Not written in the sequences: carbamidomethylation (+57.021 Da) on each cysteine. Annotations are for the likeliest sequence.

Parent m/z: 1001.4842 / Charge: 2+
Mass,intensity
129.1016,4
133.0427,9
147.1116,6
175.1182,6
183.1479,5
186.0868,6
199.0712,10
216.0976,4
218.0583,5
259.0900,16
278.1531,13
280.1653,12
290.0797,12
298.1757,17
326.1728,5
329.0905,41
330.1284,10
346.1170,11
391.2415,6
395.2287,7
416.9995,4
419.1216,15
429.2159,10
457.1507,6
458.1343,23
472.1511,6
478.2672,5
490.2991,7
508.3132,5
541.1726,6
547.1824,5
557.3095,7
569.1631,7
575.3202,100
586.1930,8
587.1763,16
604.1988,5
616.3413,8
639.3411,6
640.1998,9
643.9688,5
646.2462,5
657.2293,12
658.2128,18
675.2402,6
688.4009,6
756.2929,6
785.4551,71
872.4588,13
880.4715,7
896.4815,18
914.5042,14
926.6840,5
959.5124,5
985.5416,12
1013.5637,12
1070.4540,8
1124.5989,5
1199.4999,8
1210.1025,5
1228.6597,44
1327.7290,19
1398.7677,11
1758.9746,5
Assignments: 129.1016: y(1)-H2O, 133.0427: imm(C(cam)), 147.1116: y(1), 186.0868: b(2), 216.0976: int. SQ, 218.0583: int. GC, 259.0900: int. EE, 278.1531: y(2), 280.1653: int. LPS-H2O, 290.0797: int. CE, 298.1757: int. LPS, 326.1728: int. VEP, 329.0905: b(3)-NH3, 330.1284: int. EEA, 346.1170: b(3), 391.2415: y(3), 395.2287: int. PLPS, 419.1216: int. CEE, 429.2159: int. PSLM, 457.1507: b(4)-H2O, 458.1343: b(4)-NH3, 478.2672: y(4), 508.3132: int. PLPSL, 557.3095: y(5)-H2O, 575.3202: y(5), 586.1930: b(5)-H2O, 587.1763: b(5)-NH3, 604.1988: b(5), 657.2293: b(6)-H2O, 658.2128: b(6)-NH3, 675.2402: b(6), 688.4009: y(6), 756.2929: b(7)-H2O, 785.4551: y(7), 896.4815: y(8)-H2O, 914.5042: y(8), 1013.5637: y(9), 1070.4540: b(10)-H2O, 1124.5989: y(10)-NH3, 1199.4999: b(11)-H2O, 1228.6597: y(11), 1327.7290: y(12), 1398.7677: y(13)
Top hit: QGCEEAVSQVEPLPSLMK - 99%
Mods: only the fixed ones | Molecular formula: C84H140N22O30S2 | Theoretical neutral mass: 2000.9547 Da | Explained intensity: 82% | Stretches of unproven order: Q1-G2, S8-Q9

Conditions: Recorded for this sample: material: cells. Digestion was done with trypsin. Mass spectrometer used: Orbitrap Fusion Lumos.